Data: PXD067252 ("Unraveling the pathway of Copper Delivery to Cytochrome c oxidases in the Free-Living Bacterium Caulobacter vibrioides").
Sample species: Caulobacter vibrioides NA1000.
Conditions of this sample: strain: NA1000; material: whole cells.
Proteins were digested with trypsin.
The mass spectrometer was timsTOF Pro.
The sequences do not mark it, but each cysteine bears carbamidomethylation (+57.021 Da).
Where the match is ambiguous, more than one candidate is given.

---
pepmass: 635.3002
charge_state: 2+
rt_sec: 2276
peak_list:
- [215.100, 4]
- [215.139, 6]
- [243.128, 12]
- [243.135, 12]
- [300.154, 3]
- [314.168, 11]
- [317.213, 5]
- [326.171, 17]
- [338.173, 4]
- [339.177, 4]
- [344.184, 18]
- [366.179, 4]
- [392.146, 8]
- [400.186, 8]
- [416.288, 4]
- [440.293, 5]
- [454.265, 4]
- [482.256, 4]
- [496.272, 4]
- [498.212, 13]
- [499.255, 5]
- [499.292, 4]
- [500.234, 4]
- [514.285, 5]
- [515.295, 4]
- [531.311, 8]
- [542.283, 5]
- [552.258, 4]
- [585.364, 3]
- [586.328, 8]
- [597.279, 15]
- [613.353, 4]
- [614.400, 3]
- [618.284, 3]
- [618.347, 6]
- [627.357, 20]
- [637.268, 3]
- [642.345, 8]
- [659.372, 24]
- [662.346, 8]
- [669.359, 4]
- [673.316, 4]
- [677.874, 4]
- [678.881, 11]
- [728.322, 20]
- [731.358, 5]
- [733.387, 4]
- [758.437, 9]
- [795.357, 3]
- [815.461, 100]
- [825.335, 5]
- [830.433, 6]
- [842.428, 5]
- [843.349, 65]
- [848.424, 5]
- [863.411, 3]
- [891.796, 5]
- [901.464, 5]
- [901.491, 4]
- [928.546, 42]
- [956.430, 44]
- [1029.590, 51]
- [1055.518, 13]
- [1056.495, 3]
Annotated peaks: {"y3": 498.212, "y4": 597.279, "y5": 728.322, "y6": 843.349, "y7": 956.430, "y8": 1055.518, "b2": 215.100, "b3": 314.168, "b5": 542.283, "b6": 673.316, "y6-H2O": 825.335, "a5": 514.285}
Best candidate: DVVIDMVCYR
ID confidence: secure
Formula: C54H88N14O17S2
Precursor mass error: -2.7 ppm
Bond coverage: 6 of 9
Species: Caulobacter vibrioides
Observed mass: 1268.586 Da